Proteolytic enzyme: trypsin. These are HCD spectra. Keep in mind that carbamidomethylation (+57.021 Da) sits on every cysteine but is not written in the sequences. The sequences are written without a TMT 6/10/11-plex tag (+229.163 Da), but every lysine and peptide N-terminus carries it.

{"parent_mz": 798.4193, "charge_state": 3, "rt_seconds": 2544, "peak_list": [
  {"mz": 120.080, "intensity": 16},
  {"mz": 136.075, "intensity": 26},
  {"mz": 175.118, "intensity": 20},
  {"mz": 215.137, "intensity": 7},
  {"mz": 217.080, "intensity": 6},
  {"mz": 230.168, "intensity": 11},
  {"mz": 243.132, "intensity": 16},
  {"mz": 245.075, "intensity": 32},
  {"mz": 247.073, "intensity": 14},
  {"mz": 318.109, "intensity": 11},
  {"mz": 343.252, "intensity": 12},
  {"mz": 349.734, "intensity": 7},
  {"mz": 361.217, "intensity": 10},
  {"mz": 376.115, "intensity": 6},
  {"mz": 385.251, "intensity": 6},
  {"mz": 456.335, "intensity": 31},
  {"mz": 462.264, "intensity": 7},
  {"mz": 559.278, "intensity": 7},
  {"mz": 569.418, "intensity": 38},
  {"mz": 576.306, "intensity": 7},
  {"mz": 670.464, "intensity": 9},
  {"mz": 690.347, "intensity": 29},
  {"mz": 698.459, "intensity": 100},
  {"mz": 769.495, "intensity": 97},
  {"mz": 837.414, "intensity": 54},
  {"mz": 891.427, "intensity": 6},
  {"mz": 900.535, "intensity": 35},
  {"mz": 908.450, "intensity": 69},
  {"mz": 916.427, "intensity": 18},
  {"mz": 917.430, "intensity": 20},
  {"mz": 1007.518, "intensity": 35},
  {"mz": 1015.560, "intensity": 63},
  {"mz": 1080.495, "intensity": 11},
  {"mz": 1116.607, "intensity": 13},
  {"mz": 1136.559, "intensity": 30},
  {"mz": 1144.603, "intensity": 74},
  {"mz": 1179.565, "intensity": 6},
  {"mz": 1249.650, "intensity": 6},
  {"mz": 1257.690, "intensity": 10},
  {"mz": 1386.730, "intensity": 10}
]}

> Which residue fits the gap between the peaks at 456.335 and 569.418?
Gap of 113.083 observed, consistent with residue mass 113.084 for leucine or isoleucine (L/I).

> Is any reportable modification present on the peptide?
Negative.

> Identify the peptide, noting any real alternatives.
LLLEAMDELEVAFNNTSVR (high, 99%)

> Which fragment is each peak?
698.459 -> b4 | 769.495 -> b5 | 1144.603 -> b8 | 908.450 -> y8 | 1015.560 -> b7 | 837.414 -> y7 | 569.418 -> b3 | 1007.518 -> y9 | 900.535 -> b6 | 245.075 -> internal DE | 456.335 -> b2 | 1136.559 -> y10 | 690.347 -> y6 | 175.118 -> y1 | 120.080 -> F immonium | 243.132 -> internal LE | 247.073 -> internal MD | 1116.607 -> a8 | 343.252 -> b1 | 230.168 -> intact tag | 318.109 -> internal AMD | 1257.690 -> b9 | 1386.730 -> b10 | 361.217 -> y3 | 670.464 -> a4 | 559.278 -> y5-NH3 | 576.306 -> y5 | 215.137 -> internal LE-CO | 462.264 -> y4 | 891.427 -> y8-NH3 | 1249.650 -> y11 | 376.115 -> internal MDE | 217.080 -> internal DE-CO

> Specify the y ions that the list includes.
y1, y3, y4, y5, y6, y7, y8, y9, y10 and y11.

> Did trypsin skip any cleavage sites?
There are none.